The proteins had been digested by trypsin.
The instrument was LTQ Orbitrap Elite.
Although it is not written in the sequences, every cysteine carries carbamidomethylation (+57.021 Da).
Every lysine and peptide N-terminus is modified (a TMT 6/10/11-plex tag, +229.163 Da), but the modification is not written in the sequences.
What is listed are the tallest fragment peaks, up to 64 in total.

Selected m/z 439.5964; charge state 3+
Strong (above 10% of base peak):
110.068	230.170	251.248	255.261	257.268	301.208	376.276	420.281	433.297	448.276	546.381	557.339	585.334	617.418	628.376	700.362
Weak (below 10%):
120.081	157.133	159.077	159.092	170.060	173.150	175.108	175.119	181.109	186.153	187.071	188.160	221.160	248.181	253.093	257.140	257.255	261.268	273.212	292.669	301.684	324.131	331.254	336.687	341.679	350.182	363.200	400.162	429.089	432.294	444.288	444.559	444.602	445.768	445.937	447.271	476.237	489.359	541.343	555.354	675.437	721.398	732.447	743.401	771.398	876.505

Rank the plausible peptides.
AFHDALGK
Probability: 99%

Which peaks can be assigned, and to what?
b2 = 448.276; b4 = 700.362; b3 = 585.334; a3 = 557.339; y2 = 433.297; b1 = 301.208; tag ion = 230.170; a2 = 420.281; y3 = 546.381; y1 = 376.276; y4 = 617.418; a1 = 273.212; y5 = 732.447; b5 = 771.398; int HD = 253.093; F immonium = 120.081; int DA-CO = 159.077; a5 = 743.401; b4-H2O²⁺ = 341.679; int DA = 187.071; int FHD = 400.162; int HDA = 324.131

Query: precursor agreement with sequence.
Theory gives m/z 439.5957; the error is then +1.5 ppm.

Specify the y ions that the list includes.
y1, y2, y3, y4 and y5.

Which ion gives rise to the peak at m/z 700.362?
The signal at m/z 700.362 is annotated b4: the first 4 residues (AFHD), charge 1+.

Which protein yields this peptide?
ATP synthase peripheral stalk subunit OSCP, mitochondrial (A0A3Q2D994), residues 88 to 95.